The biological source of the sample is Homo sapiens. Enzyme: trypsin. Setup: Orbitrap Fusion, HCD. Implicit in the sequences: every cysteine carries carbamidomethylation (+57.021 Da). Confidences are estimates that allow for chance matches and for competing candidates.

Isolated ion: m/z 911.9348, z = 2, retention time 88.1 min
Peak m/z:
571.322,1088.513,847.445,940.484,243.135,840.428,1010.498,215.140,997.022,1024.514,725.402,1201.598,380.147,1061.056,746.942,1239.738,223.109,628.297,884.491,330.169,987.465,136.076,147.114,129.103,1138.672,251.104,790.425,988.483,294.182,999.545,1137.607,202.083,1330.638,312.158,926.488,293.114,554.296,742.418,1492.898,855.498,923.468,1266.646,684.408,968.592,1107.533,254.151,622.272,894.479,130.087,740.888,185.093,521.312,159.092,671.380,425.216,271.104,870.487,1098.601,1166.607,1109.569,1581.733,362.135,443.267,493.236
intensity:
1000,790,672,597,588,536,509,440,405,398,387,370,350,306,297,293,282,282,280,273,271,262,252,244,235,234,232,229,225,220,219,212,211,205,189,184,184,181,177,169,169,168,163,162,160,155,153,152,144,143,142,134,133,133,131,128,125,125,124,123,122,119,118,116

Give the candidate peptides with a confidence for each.
LESYEITM[Oxidation]N[Deamidated]GFNLFK, probability 99%

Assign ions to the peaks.
y9 1088.513, b2 243.135, y7 840.428, a2 215.140, y9-CH4SO 1024.514, y6 725.402, y10 1201.598, internal ESY 380.147, b3 330.169, y8 987.465, Imm-Y 136.076, y1 147.114, y1-H2O 129.103, y2 294.182, y11 1330.638, b3-H2O 312.158, y8-CH4SO 923.468, y11-CH4SO 1266.646, b5 622.272, y1-NH3 130.087, y4 521.312, internal ESY-H2O 362.135, b4 493.236

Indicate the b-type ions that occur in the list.
b2, b3, b4 and b5.

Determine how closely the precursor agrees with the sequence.
The m/z should be 911.9320 in theory, so the error is +3.0 ppm.